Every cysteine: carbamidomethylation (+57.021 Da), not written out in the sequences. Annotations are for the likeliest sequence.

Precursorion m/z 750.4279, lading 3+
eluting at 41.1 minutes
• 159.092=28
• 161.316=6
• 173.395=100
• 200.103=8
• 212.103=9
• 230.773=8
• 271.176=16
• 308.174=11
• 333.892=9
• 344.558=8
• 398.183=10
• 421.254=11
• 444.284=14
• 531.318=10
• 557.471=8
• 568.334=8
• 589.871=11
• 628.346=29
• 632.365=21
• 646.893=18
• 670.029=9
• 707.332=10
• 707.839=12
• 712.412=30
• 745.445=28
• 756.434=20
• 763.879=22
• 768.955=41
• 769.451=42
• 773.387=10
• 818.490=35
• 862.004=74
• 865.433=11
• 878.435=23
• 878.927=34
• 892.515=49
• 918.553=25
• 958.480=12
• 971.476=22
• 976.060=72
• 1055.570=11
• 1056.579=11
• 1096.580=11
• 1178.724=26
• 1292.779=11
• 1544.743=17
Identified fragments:
ion	m/z
y6	628.346
y7 +K	756.434
y11	1178.724
y11 2+	589.871
y12 +N	1292.779
y12 2+	646.893
y13 2+ +M	712.412
y14 2+ +L	768.955
y15 2+ +V	818.490
y16 2+ +S	862.004
y17 2+ +L	918.553
y18 2+ +D	976.060
b3 +AAG	200.103
y14 2+ isotope	769.451
Leading candidate: AAGVDLSVLMNPVLIKPTAPSR [very strong]
Modifications: none | Formula: C100H173N27O29S | Error: +0.2 ppm | Intensity explained: 44% | Bonds covered: 11 of 21 | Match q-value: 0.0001 | Protein's organism: Ferrimicrobium acidiphilum

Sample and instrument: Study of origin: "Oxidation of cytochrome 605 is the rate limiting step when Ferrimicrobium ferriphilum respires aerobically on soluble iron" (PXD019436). The sample was prepared from Ferrimicrobium acidiphilum DSM 19497. Conditions of this sample: run type: fraction series; strain: DSM 19497; material: cells; fraction: basic reverse phase fraction 06. Cleaved with trypsin. Mass spectrometer: Orbitrap Fusion. Fragmentation method: HCD.